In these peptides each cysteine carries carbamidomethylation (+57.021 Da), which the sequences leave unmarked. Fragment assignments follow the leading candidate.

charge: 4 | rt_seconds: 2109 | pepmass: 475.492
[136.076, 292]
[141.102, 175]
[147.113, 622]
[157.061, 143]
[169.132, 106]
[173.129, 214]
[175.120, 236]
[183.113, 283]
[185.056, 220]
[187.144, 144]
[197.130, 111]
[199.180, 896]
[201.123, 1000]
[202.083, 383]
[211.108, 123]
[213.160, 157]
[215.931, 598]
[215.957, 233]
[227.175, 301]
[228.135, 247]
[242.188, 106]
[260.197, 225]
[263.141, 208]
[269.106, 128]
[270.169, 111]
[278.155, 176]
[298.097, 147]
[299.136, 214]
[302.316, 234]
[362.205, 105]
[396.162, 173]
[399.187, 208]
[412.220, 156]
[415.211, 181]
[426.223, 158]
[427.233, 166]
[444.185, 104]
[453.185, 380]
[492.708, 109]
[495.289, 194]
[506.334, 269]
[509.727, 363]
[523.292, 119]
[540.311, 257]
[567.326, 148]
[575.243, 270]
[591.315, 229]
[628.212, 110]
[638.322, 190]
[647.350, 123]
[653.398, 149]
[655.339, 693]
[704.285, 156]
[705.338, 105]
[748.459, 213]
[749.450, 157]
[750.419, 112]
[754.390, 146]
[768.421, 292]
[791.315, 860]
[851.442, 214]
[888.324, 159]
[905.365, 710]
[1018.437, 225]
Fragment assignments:
m/z 147.113: y1+
m/z 199.180: int LL-CO
m/z 201.123: a2+
m/z 202.083: int SN
m/z 211.108: b2-H2O+
m/z 227.175: int LL
m/z 228.135: int NL
m/z 242.188: int LK
m/z 269.106: int HM
m/z 278.155: y2+
m/z 298.097: int CH
m/z 299.136: int PSN
m/z 396.162: y6++
m/z 412.220: int PSNL
m/z 415.211: y3+
m/z 427.233: int KPSN
m/z 444.185: y7-H2O++
m/z 453.185: y7++
m/z 509.727: y8++
m/z 523.292: b5-H2O+
m/z 575.243: y4+
m/z 638.322: b6-NH3+
m/z 655.339: b6+
m/z 704.285: y5+
m/z 750.419: b7-H2O+
m/z 768.421: b7+
m/z 791.315: y6+
m/z 888.324: y7-NH3+
m/z 905.365: y7+
m/z 1018.437: y8+
Possible sequences:
#1 DLKPSNLLLNSECHMK, 99%
Mods: only the fixed ones | Elemental formula: C80H135N23O26S2 | Theoretical neutral mass: 1897.9390 Da | Backbone bonds with an ion: 10 of 15 | Species: Giardia duodenalis | Measured neutral mass: 1897.939 Da

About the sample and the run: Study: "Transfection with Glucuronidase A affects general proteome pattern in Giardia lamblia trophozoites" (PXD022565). Taxon: Giardia duodenalis assemblage B. Sample details: strain: WBC6; material: trophozoites; genotype: wild type (untransfected); medium: modified TYI-S-33. Proteins were proteolysed with trypsin. Instrument: Q Exactive HF; fragmentation: HCD.